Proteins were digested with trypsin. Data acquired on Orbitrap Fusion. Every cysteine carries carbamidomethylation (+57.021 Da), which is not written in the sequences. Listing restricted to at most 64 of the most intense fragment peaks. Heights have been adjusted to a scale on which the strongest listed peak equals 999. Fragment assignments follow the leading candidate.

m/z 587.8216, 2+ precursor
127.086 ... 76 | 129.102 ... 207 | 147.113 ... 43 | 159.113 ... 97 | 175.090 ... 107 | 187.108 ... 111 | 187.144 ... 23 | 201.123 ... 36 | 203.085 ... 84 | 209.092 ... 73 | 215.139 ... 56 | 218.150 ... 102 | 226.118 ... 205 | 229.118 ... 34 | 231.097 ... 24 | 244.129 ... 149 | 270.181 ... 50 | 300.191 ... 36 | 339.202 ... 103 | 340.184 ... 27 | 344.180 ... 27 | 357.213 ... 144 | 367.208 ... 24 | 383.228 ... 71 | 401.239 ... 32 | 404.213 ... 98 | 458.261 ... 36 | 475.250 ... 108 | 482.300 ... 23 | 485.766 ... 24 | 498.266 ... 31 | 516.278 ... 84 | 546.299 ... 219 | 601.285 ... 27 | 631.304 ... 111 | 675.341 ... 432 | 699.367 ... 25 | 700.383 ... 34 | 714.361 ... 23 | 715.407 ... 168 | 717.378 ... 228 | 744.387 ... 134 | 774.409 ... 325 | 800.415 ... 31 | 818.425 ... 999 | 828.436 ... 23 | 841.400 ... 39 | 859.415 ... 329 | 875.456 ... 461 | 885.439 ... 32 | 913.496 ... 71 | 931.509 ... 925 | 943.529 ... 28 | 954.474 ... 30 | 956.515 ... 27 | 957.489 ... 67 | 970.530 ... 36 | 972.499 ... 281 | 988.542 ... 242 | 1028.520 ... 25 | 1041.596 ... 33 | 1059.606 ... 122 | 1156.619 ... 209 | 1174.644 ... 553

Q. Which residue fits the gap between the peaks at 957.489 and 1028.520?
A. Subtraction gives 71.031, which matches the residue mass of alanine (A) (71.037).

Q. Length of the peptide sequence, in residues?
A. The peptide is 11 residues long.

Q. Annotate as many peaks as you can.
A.
* 147.113 = y(1) +K
* 218.150 = y(2) +A
* 404.213 = y(4) +GE
* 475.250 = y(5) +A
* 717.378 = y(7) +EL
* 818.425 = y(8) +T
* 931.509 = y(9) +L
* 1059.606 = y(10) +K
* 244.129 = b(2) +DK
* 357.213 = b(3) +L
* 458.261 = b(4) +T
* 700.383 = b(6) +EL
* 957.489 = b(9) +AGE
* 1028.520 = b(10) +A
* 129.102 = y(1)-H2O
* 201.123 = y(2)-NH3
* 699.367 = y(7)-H2O
* 800.415 = y(8)-H2O
* 913.496 = y(9)-H2O
* 1041.596 = y(10)-H2O
* 226.118 = b(2)-H2O
* 339.202 = b(3)-H2O
* 340.184 = b(3)-NH3
* 187.144 = internal LT-CO
* 215.139 = internal LT
* 231.097 = internal TE
* 344.180 = internal LTE

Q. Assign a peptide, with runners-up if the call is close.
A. DKLTELAGEAK, almost certain